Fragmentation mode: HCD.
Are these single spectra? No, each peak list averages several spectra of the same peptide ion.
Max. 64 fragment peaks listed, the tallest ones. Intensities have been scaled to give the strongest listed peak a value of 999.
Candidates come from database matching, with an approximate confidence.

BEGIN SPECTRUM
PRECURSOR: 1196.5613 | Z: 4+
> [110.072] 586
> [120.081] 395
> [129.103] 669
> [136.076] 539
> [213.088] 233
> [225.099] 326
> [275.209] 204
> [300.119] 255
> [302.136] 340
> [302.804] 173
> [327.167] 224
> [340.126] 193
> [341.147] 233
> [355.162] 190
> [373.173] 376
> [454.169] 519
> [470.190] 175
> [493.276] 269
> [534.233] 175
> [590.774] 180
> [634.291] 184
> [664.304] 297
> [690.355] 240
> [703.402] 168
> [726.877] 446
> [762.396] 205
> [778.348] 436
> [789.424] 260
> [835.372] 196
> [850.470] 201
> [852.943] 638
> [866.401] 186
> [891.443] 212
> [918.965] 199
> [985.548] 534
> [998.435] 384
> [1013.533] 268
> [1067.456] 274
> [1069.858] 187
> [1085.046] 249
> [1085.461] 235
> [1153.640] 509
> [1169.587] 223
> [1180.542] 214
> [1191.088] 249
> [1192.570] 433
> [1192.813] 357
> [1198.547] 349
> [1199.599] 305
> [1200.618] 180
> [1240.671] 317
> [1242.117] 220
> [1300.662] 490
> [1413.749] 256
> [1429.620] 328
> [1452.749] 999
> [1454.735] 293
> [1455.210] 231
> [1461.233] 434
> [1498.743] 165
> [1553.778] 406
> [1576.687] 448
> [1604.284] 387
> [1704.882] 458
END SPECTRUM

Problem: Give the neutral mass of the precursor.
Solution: Taking the proton mass 1.00728 off the m/z and then multiplying by 4 gives 4782.216 Da.

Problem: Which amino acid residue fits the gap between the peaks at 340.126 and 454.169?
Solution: The residue matching the gap of 114.043 is asparagine (N), residue mass 114.043.

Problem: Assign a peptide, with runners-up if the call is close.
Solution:
1) HSDNPLNGYSIC[Carbamidomethyl]AFPDAADKQTPDIGYMPGHLTWYFGEELKK | 0.99

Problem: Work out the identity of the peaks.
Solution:
| m/z | ion |
|---|---|
| 275.209 | y2 |
| 703.402 | y6 |
| 850.470 | y7 |
| 1013.533 | y8 |
| 1300.662 | y10 |
| 1413.749 | y11 |
| 1704.882 | y14 |
| 852.943 | y14 2+ |
| 1085.046 | y18 2+ |
| 1191.088 | y20 2+ |
| 1604.284 | y28 2+ |
| 1069.858 | y28 3+ |
| 225.099 | b2 |
| 340.126 | b3 |
| 454.169 | b4 |
| 664.304 | b6 |
| 778.348 | b7 |
| 835.372 | b8 |
| 998.435 | b9 |
| 1085.461 | b10 |
| 1198.547 | b11 |
| 1429.620 | b13 |
| 1576.687 | b14 |
| 129.103 | y1-H2O |
| 1067.456 | b10-H2O |
| 534.233 | b10-H2O 2+ |
| 1180.542 | b11-H2O |
| 590.774 | b11-H2O 2+ |
| 213.088 | internal-PD |
| 327.167 | internal-QTP |
| 355.162 | internal-PDAA |
| 470.190 | internal-PDAAD |
| 110.072 | imm(H) |
| 120.081 | imm(F) |
| 136.076 | imm(Y) |

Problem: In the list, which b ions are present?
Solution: b2, b3, b4, b6, b7, b8, b9, b10, b11, b13 and b14.

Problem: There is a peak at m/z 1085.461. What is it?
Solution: Identity of m/z 1085.461: b10 - the first 10 residues (HSDNPLNGYS), charge 1+.

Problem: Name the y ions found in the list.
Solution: y2, y6, y7, y8, y10, y11, y14, y18, y20 and y28.